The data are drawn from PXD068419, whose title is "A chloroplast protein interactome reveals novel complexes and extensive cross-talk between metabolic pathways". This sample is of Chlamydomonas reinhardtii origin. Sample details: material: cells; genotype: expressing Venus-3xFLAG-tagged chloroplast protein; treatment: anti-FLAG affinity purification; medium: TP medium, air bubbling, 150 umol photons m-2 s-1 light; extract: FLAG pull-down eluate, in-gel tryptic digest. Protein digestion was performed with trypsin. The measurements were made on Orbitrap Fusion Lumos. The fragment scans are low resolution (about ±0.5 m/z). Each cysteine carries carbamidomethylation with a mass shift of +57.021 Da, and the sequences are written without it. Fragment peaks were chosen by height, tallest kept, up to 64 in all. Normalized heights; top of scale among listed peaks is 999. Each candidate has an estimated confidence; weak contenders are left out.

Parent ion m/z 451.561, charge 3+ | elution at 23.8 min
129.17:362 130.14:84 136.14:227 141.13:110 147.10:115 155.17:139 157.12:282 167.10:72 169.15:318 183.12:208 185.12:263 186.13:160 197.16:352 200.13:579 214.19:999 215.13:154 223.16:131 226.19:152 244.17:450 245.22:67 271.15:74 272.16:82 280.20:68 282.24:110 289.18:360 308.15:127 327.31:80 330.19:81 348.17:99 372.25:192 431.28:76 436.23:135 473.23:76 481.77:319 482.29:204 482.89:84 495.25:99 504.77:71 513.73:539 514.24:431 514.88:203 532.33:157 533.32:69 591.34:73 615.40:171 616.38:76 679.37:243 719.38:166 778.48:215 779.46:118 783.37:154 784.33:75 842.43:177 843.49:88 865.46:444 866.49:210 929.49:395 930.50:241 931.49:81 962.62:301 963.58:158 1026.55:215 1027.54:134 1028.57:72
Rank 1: VNIPSYM(ox)CKPK (confidence 0.99)
Modified residues: oxidation on M7
Elemental formula: C59H97N15O17S2
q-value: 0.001
Measured neutral mass: 1351.661 Da
Identified fragments:
147.10 y1
244.17 y2
372.25 y3
532.33 y4
679.37 y5
842.43 y6
929.49 y7
1026.55 y8
513.73 y8++
214.19 b2
327.31 b3
129.17 y1-H2O
226.19 y2-H2O
504.77 y8-H2O++
197.16 b2-NH3
482.29 b8-H2O++
136.14 immonium Y
533.32 y4 iso1
843.49 y6 iso1
930.50 y7 iso1
1027.54 y8 iso1